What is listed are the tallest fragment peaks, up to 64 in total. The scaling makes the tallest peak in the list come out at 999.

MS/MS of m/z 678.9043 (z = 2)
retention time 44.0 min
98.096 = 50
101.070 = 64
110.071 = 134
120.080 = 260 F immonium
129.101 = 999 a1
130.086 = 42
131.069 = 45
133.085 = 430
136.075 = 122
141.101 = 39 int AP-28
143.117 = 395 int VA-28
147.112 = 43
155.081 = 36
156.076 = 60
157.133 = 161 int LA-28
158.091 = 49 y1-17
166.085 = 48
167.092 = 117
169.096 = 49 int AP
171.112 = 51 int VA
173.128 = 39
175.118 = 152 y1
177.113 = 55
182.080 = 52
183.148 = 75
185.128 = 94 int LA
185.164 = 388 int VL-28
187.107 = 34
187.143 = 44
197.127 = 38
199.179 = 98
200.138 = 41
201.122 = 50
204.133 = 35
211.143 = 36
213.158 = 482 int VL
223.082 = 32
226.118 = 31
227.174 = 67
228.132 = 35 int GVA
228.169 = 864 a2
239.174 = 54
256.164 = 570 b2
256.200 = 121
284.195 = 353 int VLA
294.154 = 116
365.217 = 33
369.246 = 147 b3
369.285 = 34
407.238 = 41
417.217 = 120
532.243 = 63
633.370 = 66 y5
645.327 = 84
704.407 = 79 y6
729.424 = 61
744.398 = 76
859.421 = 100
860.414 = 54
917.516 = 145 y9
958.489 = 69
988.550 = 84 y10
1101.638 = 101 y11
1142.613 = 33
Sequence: [Carbamidomethyl]-VVLAGGVAPTLFR
Assignment confidence: tentative, 60%
Precursor neutral mass: 1355.794 Da

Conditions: For digestion, trypsin was used. Peptide fragmentation: HCD.